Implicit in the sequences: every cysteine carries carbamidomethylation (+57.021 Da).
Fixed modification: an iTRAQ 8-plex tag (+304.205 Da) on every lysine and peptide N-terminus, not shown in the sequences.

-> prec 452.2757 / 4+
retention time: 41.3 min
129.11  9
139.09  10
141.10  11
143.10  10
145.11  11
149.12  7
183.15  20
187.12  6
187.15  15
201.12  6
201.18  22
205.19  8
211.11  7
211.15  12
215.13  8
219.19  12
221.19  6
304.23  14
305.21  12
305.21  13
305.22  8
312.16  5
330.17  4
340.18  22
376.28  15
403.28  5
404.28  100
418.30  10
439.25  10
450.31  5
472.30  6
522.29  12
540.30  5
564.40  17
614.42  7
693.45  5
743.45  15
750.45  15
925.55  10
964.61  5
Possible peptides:
1) VPIEVTIGELK - very strong, 99%
Formula: C69[13C]14H144N18[15N]2O23
Precursor mass error: -21.4 ppm
Backbone bonds with an ion: 7 of 10
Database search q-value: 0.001
Measured neutral mass: 1805.074 Da
Residues the ladder does not order: P2-I3, T6-I7, L10-K11
Ions assigned: 404.28 b(1), 564.40 y(2), 743.45 b(4), 376.28 a(1), 750.45 y(4), 305.21 intact tag, 439.25 PIEV internal, 614.42 b(3), 964.61 y(6), 693.45 y(3), 330.17 EVT internal

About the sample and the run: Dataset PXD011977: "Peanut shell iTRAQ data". Species sampled: Arachis hypogaea. Conditions of this sample: run type: fraction series; material: shell; extract: high-pH reversed-phase peptide fraction; itraq channels: mixed treatment conditions. The enzyme used for digestion was trypsin. The spectra were recorded on TripleTOF 5600.